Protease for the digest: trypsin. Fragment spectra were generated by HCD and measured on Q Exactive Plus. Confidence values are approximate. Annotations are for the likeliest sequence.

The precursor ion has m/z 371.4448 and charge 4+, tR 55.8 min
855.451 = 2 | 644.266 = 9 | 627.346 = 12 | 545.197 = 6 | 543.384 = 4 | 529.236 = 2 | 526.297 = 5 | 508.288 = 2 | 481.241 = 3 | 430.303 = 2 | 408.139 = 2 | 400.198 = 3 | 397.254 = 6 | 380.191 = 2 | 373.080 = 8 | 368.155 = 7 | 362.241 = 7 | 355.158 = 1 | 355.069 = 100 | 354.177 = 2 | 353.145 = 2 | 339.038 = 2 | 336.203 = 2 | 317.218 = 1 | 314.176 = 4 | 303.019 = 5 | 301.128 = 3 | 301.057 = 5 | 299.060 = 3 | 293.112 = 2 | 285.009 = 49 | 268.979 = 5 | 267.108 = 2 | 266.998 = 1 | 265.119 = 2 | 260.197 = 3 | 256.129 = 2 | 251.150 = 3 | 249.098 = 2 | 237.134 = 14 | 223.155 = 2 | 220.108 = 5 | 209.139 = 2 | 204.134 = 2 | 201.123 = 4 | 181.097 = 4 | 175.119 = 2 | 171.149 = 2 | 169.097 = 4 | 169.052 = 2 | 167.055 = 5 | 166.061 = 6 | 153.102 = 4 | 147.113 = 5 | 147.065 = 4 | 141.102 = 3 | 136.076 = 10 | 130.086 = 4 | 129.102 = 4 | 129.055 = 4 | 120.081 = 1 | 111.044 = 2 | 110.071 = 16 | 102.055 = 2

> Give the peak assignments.
147.11 is y(1) +K, 260.20 is y(2) +L, 397.25 is y(3) +H, 526.30 is y(4) +E, 627.35 is y(5) +T, 314.18 is y(5)++, 855.45 is y(7) +DI, 336.20 is b(3) +VVH, 129.10 is y(1)-H2O, 130.09 is y(1)-NH3, 508.29 is y(4)-H2O, 171.15 is a(2), 102.06 is Imm-E, 110.07 is Imm-H, 136.08 is Imm-Y

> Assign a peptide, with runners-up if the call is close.
VVHYEDITEHLK
Posterior probability: 95%